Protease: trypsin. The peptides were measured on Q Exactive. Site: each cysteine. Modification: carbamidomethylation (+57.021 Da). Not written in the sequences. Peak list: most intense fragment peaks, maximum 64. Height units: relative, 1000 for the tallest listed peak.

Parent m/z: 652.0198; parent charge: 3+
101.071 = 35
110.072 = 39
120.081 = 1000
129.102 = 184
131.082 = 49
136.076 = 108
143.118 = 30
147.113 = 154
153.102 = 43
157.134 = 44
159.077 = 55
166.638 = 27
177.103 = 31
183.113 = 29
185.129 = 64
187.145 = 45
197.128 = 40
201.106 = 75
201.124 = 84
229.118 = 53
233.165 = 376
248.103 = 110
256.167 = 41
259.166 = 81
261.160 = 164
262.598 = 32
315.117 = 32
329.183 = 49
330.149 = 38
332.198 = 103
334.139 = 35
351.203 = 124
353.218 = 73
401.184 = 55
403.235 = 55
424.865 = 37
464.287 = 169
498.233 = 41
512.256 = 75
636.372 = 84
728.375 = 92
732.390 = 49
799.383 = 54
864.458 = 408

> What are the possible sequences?
FIAALDTISASPMTALGFK
Conf.: 0.99

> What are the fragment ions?
120.081 = immonium F | 129.102 = y1-H2O | 131.082 = int. SA-CO | 147.113 = y1 | 157.134 = int. IA-CO | 159.077 = int. SA | 183.113 = int. IS-H2O | 185.129 = int. IA | 201.124 = int. IS | 229.118 = int. LD | 233.165 = a2 | 256.167 = int. IAA | 261.160 = b2 | 330.149 = int. PMT | 332.198 = b3 | 351.203 = y3 | 401.184 = int. PMTA | 403.235 = b4 | 464.287 = y4 | 636.372 = y6 | 732.390 = b7 | 864.458 = y8

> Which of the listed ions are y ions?
y1, y3, y4, y6 and y8.

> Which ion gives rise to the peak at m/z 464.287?
The identity of the m/z 464.287 peak is y4: the last 4 residues (LGFK), charge 1+.